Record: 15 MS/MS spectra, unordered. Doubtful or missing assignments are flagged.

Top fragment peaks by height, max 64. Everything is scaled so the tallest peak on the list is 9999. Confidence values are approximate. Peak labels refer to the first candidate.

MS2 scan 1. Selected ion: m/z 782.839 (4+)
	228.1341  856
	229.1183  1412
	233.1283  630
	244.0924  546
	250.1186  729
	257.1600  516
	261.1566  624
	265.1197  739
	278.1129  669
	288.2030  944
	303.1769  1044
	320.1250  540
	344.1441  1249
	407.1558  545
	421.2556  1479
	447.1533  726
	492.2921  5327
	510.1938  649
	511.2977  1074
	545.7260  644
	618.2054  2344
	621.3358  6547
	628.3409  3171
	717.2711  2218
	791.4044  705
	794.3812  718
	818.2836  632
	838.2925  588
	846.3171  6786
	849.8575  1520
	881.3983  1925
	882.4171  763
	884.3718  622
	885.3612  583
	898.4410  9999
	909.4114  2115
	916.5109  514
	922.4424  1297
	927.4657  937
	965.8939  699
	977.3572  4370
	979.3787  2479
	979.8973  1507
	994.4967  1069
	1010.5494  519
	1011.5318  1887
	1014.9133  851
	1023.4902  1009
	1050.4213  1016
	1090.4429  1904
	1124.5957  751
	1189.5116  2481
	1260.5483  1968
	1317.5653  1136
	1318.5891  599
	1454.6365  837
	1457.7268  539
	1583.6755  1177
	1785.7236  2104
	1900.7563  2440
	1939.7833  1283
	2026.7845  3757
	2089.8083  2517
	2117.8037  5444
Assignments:
421.2556	y3
492.2921	y4
621.3358	y5
898.4410	y7
1011.5318	y8
1900.7563	b17
2117.8037	b19
257.1600	y2-NH3
994.4967	y8-NH3
618.2054	b5-H2O
717.2711	b6-H2O
846.3171	b7-H2O
977.3572	b8-H2O
1090.4429	b9-H2O
1189.5116	b10-H2O
1260.5483	b11-H2O
1317.5653	b12-H2O
1454.6365	b13-H2O
1583.6755	b14-H2O
849.8575	b15-H2O^2
1785.7236	b16-H2O
1939.7833	b18-H2O
2089.8083	a19
228.1341	int. IN
229.1183	int. EV
250.1186	int. NY-CO
278.1129	int. NY
407.1558	int. NYE
Interpretation: M(ox)TEEEVEMLVAGHEDSN(-nh3)GC(cam)INYEAFVR [0.35] or another sequence or form [0.65]

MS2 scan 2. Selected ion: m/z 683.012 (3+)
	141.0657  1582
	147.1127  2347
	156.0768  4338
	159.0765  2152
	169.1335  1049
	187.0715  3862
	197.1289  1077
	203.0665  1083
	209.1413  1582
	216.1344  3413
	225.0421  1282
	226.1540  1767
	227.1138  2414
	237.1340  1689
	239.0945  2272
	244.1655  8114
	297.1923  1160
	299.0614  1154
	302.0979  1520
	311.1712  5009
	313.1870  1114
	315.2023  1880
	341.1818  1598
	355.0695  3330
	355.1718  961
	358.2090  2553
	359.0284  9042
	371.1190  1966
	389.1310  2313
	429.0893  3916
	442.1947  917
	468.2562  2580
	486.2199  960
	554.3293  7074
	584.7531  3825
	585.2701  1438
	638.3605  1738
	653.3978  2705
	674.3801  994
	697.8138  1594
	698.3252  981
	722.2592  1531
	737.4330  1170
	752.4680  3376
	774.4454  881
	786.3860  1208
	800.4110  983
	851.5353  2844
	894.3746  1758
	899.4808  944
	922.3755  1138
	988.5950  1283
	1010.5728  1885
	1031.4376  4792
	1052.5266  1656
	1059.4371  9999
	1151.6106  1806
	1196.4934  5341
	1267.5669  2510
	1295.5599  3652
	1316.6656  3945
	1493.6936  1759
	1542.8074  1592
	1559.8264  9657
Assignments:
147.1127	y1
244.1655	y2
358.2090	y3
554.3293	y5
653.3978	y6
752.4680	y7
851.5353	y8
988.5950	y9
1559.8264	y14
187.0715	b2
302.0979	b3
389.1310	b4
722.2592	b7
922.3755	b9
1059.4371	b10
1196.4934	b11
1295.5599	b12
697.8138	b13^2
1493.6936	b14
226.1540	y2-H2O
341.1818	y3-NH3
1542.8074	y14-NH3
371.1190	b4-H2O
159.0765	a2
894.3746	a9
1031.4376	a10
1267.5669	a12
169.1335	int. VP-CO
197.1289	int. VP
203.0665	int. DS
209.1413	int. VH-CO
237.1340	int. VH
311.1712	int. PVN
Interpretation: GEDSVPDTVHHVVVPVNPK with a sodium ion in place of a proton (+21.982 Da) (unlocalised) [0.90]
Organism: Rattus norvegicus

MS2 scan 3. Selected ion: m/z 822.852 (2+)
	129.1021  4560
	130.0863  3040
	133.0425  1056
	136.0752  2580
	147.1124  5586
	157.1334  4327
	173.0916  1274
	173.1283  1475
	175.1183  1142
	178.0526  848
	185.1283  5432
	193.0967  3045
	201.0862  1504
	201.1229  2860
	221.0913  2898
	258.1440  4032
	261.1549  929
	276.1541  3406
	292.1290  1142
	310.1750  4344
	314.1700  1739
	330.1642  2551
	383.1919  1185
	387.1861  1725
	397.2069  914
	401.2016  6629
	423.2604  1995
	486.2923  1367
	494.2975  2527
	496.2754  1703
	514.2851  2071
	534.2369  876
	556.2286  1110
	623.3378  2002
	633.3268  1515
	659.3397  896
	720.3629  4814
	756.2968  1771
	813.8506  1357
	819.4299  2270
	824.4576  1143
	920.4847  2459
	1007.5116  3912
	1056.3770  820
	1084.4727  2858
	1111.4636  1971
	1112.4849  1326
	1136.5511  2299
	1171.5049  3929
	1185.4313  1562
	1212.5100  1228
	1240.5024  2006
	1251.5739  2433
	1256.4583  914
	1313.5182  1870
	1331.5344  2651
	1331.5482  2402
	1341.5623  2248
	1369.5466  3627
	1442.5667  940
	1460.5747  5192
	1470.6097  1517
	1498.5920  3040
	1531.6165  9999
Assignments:
147.1124	y1
276.1541	y2
534.2369	y4
756.2968	y6
1084.4727	y9
1171.5049	y10
1331.5344	y11
1460.5747	y12
1531.6165	y13
185.1283	b2
314.1700	b3
1111.4636	b10
1240.5024	b11
1369.5466	b12
1498.5920	b13
129.1021	y1-H2O
130.0863	y1-NH3
258.1440	y2-H2O
387.1861	y3-H2O
1313.5182	y11-H2O
1442.5667	y12-H2O
157.1334	a2
1212.5100	a11
1341.5623	a12
813.8506	precursor-H2O^2
173.0916	int. AE-CO
201.0862	int. AE
133.0425	Imm-C(cam)
Interpretation: IAEC(cam)SSQLAEEEEK with a sodium ion in place of a proton (+21.982 Da); the site is not settled [0.90]
Organism: Rattus norvegicus

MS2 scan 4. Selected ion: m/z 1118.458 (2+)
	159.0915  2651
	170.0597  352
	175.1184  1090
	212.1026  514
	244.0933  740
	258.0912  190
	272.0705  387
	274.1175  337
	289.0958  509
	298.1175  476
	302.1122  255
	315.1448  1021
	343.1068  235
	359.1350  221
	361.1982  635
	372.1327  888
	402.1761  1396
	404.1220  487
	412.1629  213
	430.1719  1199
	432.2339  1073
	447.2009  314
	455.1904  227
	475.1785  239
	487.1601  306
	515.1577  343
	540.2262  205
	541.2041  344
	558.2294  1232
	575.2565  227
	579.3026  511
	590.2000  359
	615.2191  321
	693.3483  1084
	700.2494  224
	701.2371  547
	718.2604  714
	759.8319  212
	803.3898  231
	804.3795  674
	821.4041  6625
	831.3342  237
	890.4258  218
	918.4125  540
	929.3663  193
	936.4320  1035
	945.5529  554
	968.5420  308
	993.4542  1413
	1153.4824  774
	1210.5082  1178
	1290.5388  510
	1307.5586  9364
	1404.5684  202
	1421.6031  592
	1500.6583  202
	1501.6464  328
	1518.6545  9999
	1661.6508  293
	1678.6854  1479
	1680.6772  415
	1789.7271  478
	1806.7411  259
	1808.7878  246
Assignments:
175.1184	y1
361.1982	y2
432.2339	y3
579.3026	y4
693.3483	y5
821.4041	y6
936.4320	y7
993.4542	y8
1153.4824	y9
1210.5082	y10
1307.5586	y11
1421.6031	y12
1518.6545	y13
759.8319	y13^2
1678.6854	y14
1806.7411	y15
244.0933	b3
430.1719	b4
558.2294	b5
718.2604	b6
804.3795	y6-NH3
1290.5388	y11-NH3
1404.5684	y12-NH3
1661.6508	y14-NH3
831.3342	y14-NH3^2
1789.7271	y15-NH3
412.1629	b4-H2O
541.2041	b5-NH3
700.2494	b6-H2O
701.2371	b6-NH3
402.1761	a4
212.1026	int. PN
258.0912	int. C(cam)P
274.1175	int. DW-CO
289.0958	int. QC(cam)
302.1122	int. DW
315.1448	int. WQ
359.1350	int. GDW
372.1327	int. C(cam)PN
475.1785	int. WQC(cam)
487.1601	int. PGC(cam)GN(deam)
590.2000	int. DWQC(cam)
615.2191	int. PGC(cam)GN(deam)Q
159.0915	Imm-W
Interpretation: AGDWQC(cam)PNPGC(cam)GN(deam)QNFAWR [0.99]
Intensity explained: 89%
Organism: Rattus norvegicus
Order not shown by the fragments: A1-D3

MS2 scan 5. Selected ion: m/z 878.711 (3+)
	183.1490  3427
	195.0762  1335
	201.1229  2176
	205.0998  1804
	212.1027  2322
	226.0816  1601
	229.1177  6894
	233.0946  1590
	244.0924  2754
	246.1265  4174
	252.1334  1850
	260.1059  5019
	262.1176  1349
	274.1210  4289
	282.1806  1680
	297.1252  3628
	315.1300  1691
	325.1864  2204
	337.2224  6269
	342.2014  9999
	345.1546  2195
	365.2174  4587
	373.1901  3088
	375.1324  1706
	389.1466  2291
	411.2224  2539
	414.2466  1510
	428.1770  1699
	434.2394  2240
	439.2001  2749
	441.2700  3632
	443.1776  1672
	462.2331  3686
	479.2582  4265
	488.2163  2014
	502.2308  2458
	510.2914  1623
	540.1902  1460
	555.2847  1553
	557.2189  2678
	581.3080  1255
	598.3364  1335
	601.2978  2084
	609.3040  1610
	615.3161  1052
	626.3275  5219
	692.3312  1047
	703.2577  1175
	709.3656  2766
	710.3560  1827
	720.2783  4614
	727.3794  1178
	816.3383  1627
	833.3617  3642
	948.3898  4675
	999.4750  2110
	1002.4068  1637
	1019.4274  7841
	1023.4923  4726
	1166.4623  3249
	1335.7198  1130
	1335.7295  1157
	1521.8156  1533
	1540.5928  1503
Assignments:
297.1252	y2
1023.4923	y9
212.1027	b2
428.1770	b4
557.2189	b5
720.2783	b6
833.3617	b7
948.3898	b8
1019.4274	b9
1166.4623	b10
1540.5928	b13
195.0762	b2-NH3
540.1902	b5-NH3
703.2577	b6-NH3
816.3383	b7-NH3
1002.4068	b9-NH3
252.1334	int. PGP
315.1300	int. NEA
325.1864	int. PIN
365.2174	int. PGPI
375.1324	int. MNE
443.1776	int. PTDE
479.2582	int. PGPIN
626.3275	int. PGPINF
Interpretation: NPTDEYLDAM(ox)MNEAPGPINFTMF [0.85] or NPTDEYLDAMM(ox)NEAPGPINFTMF [0.10]
Intensity explained: 40%
Order not shown by the fragments: N1-P2, T3-D4, M11-E13, P15-T21, M22-F23

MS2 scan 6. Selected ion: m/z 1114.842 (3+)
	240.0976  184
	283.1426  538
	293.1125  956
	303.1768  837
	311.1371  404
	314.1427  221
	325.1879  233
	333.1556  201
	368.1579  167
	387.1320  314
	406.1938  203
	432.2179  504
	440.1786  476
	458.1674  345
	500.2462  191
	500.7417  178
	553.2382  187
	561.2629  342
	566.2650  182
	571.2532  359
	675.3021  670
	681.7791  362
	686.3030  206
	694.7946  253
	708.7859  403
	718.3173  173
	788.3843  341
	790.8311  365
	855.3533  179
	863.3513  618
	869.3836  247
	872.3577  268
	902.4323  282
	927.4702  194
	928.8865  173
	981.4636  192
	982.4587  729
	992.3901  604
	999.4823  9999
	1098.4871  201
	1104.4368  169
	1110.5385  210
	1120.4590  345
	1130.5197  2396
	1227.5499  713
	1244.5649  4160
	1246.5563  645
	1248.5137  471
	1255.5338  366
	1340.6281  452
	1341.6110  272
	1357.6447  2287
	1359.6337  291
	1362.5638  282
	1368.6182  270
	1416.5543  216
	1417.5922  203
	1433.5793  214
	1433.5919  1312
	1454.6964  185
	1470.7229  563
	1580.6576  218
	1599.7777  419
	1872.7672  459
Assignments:
303.1768	y2
432.2179	y3
561.2629	y4
675.3021	y5
788.3843	y6
902.4323	y7
999.4823	y8
500.2462	y8^2
458.1674	b4
1417.5922	b12
928.8865	b15^2
981.4636	y8-H2O
982.4587	y8-NH3
855.3533	b14-H2O^2
314.1427	int. QNA
325.1879	int. PNL
333.1556	int. NAF
406.1938	int. YEI
440.1786	int. FYE
Interpretation: (carb)-ADNNFNKEQQNAFYEILNM(ox)PNLNEEQR [0.35] or another sequence or form [0.65]

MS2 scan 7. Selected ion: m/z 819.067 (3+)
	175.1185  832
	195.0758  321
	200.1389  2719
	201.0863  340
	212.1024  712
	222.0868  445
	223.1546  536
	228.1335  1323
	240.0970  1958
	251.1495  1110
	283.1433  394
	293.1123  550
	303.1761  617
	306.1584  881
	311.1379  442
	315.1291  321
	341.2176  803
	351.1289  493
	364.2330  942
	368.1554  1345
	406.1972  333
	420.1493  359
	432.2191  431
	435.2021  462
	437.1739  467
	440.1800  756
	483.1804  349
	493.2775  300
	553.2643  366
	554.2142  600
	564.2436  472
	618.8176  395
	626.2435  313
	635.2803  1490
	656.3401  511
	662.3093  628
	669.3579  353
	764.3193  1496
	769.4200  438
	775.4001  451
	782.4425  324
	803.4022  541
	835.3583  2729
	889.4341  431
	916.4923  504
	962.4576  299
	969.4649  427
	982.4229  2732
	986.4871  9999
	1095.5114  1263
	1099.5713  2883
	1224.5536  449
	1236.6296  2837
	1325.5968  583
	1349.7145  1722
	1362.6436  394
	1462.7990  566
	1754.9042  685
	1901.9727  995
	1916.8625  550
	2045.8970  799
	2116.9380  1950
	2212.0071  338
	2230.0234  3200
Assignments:
175.1185	y1
303.1761	y2
432.2191	y3
662.3093	y5
775.4001	y6
889.4341	y7
986.4871	y8
1099.5713	y9
1236.6296	y10
618.8176	y10^2
1349.7145	y11
1462.7990	y12
1754.9042	y14
1901.9727	y15
483.1804	b4
554.2142	b5
969.4649	y8-NH3
240.0970	b2-H2O
368.1554	b3-H2O
200.1389	int. NL-CO
212.1024	int. PN
223.1546	int. LH-CO
228.1335	int. NL
251.1495	int. LH
283.1433	int. FY-CO
293.1123	int. YE
311.1379	int. FY
364.2330	int. ILH
406.1972	int. YEI
440.1800	int. FYE
493.2775	int. EILH
553.2643	int. FYEI
Interpretation: EQQN(-nh3)AFYEILHLPNLTEEQR [0.55] or EQQ(-nh3)NAFYEILHLPNLTEEQR [0.20] or another sequence or form [0.25]

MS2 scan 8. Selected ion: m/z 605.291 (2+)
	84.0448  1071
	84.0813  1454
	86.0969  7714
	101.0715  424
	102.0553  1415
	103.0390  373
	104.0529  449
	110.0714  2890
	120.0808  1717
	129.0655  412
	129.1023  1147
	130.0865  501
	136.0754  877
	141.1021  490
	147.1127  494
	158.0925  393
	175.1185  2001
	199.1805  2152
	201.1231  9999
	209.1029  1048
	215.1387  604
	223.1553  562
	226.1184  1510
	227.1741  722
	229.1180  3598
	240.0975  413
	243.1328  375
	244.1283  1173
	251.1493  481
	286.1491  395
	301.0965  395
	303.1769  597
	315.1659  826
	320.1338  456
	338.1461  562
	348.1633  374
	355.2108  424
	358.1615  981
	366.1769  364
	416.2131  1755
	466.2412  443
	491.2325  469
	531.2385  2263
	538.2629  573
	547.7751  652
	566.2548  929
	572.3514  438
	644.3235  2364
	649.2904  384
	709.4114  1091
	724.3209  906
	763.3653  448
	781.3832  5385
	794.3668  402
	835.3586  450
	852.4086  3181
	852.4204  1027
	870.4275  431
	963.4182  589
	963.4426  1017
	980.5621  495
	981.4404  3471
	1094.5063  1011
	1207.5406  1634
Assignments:
147.1127	y1
244.1283	y2
315.1659	y3
416.2131	y4
531.2385	y5
644.3235	y6
781.3832	y7
852.4204	y8
491.2325	y9^2
547.7751	y10^2
229.1180	b2
358.1615	b3
566.2548	b5
794.3668	b7
129.1023	y1-H2O
130.0865	y1-NH3
226.1184	y2-H2O
763.3653	y7-H2O
963.4426	y9-H2O
201.1231	a2
538.2629	a5
209.1029	int. AH
215.1387	int. LE-CO
223.1553	int. HI-CO
243.1328	int. LE
251.1493	int. HI
320.1338	int. EAH-H2O
338.1461	int. EAH
366.1769	int. HID
84.0448	Imm-E-H2O
84.0813	Imm-K-NH3
86.0969	Imm-L/I
102.0553	Imm-E
110.0714	Imm-H
Interpretation: DLEAHIDTAN(-nh3)K [0.75] or another sequence or form [0.25]

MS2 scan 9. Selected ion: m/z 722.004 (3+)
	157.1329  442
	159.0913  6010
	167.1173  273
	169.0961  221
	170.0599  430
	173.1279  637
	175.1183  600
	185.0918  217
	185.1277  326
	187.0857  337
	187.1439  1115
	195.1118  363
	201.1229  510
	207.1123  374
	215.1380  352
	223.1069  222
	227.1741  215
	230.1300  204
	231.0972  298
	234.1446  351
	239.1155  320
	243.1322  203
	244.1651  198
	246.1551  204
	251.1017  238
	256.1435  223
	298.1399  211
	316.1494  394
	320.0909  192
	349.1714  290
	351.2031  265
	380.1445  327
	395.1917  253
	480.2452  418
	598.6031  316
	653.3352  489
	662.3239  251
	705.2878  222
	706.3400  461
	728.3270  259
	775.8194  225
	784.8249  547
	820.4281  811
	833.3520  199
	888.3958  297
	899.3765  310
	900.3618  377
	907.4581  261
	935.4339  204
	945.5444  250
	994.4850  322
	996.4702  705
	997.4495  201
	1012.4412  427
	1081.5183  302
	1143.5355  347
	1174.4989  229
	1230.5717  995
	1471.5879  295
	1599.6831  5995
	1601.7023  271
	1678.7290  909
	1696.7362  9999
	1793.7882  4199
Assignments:
351.2031	y3
480.2452	y4
728.3270	y6
1174.4989	y12
1599.6831	y16
1696.7362	y17
1793.7882	y18
598.6031	y18^3
185.1277	b2
1012.4412	y10-H2O
1678.7290	y17-H2O
888.3958	y18-H2O^2
167.1173	b2-H2O
157.1329	a2
169.0961	int. PA
195.1118	int. PP
298.1399	int. PAE
395.1917	int. PPAE
159.0913	Imm-W
Interpretation: IAWPPPAEQGSSGSAPEEGFK with a sodium ion in place of a proton (+21.982 Da) (unlocalised) [0.40] or another sequence or form [0.60]

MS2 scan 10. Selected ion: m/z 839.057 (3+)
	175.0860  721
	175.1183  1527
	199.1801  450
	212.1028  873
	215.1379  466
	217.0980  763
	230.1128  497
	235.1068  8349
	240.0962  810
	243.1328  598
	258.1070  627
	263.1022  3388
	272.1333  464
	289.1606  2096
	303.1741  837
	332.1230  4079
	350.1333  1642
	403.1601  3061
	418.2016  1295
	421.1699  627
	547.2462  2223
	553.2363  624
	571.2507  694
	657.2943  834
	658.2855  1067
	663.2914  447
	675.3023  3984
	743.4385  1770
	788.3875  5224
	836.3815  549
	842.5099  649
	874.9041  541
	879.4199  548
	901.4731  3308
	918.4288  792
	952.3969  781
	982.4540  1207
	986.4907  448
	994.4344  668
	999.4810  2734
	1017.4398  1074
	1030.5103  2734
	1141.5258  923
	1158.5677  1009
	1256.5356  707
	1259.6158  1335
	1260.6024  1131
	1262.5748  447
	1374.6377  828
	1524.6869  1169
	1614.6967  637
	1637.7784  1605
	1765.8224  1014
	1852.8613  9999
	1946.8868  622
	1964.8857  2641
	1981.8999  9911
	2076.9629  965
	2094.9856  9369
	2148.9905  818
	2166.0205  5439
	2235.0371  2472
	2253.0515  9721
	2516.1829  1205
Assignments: none
Interpretation: unassigned

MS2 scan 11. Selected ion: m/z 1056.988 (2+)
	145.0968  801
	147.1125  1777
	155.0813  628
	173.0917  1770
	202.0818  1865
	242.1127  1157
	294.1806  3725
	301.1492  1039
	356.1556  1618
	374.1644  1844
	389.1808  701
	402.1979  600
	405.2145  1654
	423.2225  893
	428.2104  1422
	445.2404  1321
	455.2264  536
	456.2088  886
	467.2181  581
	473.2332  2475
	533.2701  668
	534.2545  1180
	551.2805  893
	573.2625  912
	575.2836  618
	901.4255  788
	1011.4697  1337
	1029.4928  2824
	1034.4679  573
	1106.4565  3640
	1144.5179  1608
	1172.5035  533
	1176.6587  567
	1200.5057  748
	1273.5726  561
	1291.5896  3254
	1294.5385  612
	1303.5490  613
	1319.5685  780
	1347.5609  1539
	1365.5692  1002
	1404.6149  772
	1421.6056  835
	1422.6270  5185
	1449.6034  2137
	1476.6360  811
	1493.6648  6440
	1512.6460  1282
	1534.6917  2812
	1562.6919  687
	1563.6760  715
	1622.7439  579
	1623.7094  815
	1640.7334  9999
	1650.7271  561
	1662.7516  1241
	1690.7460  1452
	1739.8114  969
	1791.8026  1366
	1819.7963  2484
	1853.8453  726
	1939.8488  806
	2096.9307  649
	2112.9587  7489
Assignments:
147.1125	y1
294.1806	y2
423.2225	y3
551.2805	y4
1144.5179	y9
1291.5896	y10
1422.6270	y11
1493.6648	y12
1640.7334	y13
1739.8114	y14
1853.8453	y15
173.0917	b2
374.1644	b4
473.2332	b5
1106.4565	b10
1449.6034	b13
1562.6919	b14
1690.7460	b15
1819.7963	b16
405.2145	y3-H2O
533.2701	y4-H2O
534.2545	y4-NH3
1273.5726	y10-H2O
1404.6149	y11-H2O
1476.6360	y12-NH3
1623.7094	y13-NH3
155.0813	b2-H2O
242.1127	b3-H2O
356.1556	b4-H2O
455.2264	b5-H2O
456.2088	b5-NH3
145.0968	a2
445.2404	a5
1421.6056	a13
1534.6917	a14
1662.7516	a15
1791.8026	a16
2112.9587	precursor
202.0818	int. SN
301.1492	int. SNV
402.1979	int. TSNV
Interpretation: ATSNVFAMFDQSQIQEFK + a sodium ion in place of a proton (+21.982 Da) (site open) [0.90]

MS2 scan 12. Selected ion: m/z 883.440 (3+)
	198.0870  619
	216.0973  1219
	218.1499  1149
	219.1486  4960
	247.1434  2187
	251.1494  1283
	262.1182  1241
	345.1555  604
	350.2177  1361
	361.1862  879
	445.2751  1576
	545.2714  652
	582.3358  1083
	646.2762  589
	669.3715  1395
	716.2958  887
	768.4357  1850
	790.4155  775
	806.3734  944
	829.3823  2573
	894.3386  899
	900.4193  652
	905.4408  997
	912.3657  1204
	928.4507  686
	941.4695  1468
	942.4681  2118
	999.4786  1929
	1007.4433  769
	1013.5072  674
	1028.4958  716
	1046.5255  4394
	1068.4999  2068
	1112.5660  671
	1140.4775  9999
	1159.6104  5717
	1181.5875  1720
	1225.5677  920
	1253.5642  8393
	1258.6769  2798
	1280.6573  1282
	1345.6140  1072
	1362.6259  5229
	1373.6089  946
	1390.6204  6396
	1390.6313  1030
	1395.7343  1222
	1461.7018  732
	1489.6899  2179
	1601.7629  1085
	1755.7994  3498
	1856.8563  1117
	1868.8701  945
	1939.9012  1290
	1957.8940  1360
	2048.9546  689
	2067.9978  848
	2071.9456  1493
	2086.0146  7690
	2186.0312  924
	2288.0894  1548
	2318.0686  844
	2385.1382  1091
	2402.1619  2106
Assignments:
218.1499	y2
445.2751	y4
582.3358	y5
669.3715	y6
768.4357	y7
1046.5255	y9
1159.6104	y10
1258.6769	y11
1395.7343	y12
2086.0146	y18
2402.1619	y21
247.1434	b2
361.1862	b3
912.3657	b8
1140.4775	b10
1253.5642	b11
1390.6204	b12
1489.6899	b13
2318.0686	b20
2067.9978	y18-H2O
2385.1382	y21-NH3
545.2714	b5-H2O
1007.4433	b9-H2O
2048.9546	b18-H2O
2186.0312	b19-H2O
219.1486	a2
1225.5677	a11
1362.6259	a12
1461.7018	a13
198.0870	int. NT-H2O
216.0973	int. NT
251.1494	int. LH
262.1182	int. FN
350.2177	int. LHV
Interpretation: VFNTTPDDLDLHVIYDVSHNIAK, carrying a sodium ion in place of a proton (+21.982 Da) at an undetermined site [0.90]
Organism: Rattus norvegicus

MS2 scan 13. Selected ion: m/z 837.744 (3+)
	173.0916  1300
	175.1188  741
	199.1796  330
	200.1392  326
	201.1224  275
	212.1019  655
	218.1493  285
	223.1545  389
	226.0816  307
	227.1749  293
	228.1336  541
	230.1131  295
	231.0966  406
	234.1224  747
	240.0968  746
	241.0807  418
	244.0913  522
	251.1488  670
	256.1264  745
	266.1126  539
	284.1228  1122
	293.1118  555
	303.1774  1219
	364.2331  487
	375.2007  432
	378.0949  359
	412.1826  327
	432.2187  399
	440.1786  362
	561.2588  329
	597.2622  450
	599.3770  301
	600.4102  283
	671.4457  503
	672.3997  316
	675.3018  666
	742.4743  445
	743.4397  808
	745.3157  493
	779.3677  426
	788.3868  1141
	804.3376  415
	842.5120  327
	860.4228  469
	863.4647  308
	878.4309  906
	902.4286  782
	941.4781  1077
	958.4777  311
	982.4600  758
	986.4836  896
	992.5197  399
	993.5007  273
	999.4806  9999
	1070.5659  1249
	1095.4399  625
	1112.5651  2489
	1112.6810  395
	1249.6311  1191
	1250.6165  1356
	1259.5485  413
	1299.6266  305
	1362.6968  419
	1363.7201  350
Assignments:
175.1188	y1
303.1774	y2
432.2187	y3
561.2588	y4
675.3018	y5
788.3868	y6
902.4286	y7
999.4806	y8
1112.5651	y9
1249.6311	y10
1362.6968	y11
993.5007	y16^2
284.1228	b2
412.1826	b3
597.2622	b5
982.4600	y8-NH3
266.1126	b2-H2O
256.1264	a2
199.1796	int. IL-CO
200.1392	int. NL-CO
212.1019	int. PN
223.1545	int. LH-CO
226.0816	int. NE-H2O
227.1749	int. IL
228.1336	int. NL
244.0913	int. NE
251.1488	int. LH
293.1118	int. YE
364.2331	int. ILH
440.1786	int. FYE
Interpretation: (+26)-EQQNAFYEILHLPNLNEEQR [0.90]
Intensity explained: 61%
Organism: Staphylococcus aureus
Order not shown by the fragments: E1-Q2, F6-I9

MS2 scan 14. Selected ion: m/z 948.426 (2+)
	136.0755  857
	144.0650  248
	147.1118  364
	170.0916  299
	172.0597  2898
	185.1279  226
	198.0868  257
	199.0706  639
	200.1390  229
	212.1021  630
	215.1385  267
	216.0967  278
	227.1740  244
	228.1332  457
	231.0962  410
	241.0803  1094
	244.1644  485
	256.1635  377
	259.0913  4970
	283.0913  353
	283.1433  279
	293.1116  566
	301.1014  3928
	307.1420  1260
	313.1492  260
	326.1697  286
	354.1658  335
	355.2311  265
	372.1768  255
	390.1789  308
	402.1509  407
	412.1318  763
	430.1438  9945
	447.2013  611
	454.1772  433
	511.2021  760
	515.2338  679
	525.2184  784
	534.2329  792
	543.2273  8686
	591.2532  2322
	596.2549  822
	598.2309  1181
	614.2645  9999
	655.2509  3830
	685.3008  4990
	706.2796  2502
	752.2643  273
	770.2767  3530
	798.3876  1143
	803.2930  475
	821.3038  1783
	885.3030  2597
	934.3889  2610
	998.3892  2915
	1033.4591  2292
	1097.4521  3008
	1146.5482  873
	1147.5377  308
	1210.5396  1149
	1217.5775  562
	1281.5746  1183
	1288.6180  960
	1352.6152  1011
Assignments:
147.1118	y1
307.1420	y2
454.1772	y3
511.2021	y4
598.2309	y5
655.2509	y6
770.2767	y7
885.3030	y8
390.1789	y3-CH4SO
447.2013	y4-CH4SO
534.2329	y5-CH4SO
591.2532	y6-CH4SO
706.2796	y7-CH4SO
752.2643	y7-H2O
821.3038	y8-CH4SO
1281.5746	b13-NH3
Interpretation: VDDELGALVVDN(deam)GSGM(ox)C(cam)K [0.40] or another sequence or form [0.60]

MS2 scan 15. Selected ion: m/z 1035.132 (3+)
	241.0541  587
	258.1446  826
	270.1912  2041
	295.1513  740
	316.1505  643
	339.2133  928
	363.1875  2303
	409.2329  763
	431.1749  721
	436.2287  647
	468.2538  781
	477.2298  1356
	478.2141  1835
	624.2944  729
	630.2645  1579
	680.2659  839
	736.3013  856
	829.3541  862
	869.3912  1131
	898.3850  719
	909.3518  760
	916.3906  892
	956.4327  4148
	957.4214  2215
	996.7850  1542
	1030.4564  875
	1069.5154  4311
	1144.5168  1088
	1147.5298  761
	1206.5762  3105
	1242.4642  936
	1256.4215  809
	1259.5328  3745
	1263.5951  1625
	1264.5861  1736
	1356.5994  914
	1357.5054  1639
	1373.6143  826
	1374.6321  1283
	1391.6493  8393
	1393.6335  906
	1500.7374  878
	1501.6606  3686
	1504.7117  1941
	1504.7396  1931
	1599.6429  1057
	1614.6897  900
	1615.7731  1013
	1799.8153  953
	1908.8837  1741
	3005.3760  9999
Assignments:
363.1875	y3
477.2298	y4
624.2944	y5
869.3912	y8
956.4327	y9
1069.5154	y10
1206.5762	y11
1263.5951	y12
1391.6493	y14
1504.7396	y15
270.1912	b2
680.2659	b5
1242.4642	b10
1357.5054	b11
1599.6429	b13
258.1446	y2-H2O
1374.6321	y14-NH3
1615.7731	y16-H2O
339.2133	b3-H3PO4
468.2538	b4-H3PO4
829.3541	b7-H3PO4
916.3906	b8-H3PO4
1144.5168	b10-H3PO4
1259.5328	b11-H3PO4
630.2645	b11-H3PO4^2
1501.6606	b13-H3PO4
1799.8153	b17-H3PO4
316.1505	int. SLD
431.1749	int. SLDD
Interpretation: RLS(ph)ENSC(cam)SLDDLEIGAGHLSSSAFNSEK [0.85] or RLSENS(ph)C(cam)SLDDLEIGAGHLSSSAFNSEK [0.05]
Intensity explained: 62%
Organism: Rattus norvegicus
Order not shown by the fragments: R1-L2, S3-N5, S6-D10, L12-E13, G15-A16, S21-A23, S26-K28

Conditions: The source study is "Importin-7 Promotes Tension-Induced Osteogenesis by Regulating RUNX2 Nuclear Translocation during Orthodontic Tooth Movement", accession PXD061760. The sample derives from Rattus norvegicus. Proteins were subjected to digestion with trypsin. Instrument = Q Exactive. Fragment peaks have been charge-reduced to 1+ wherever their charge could be determined.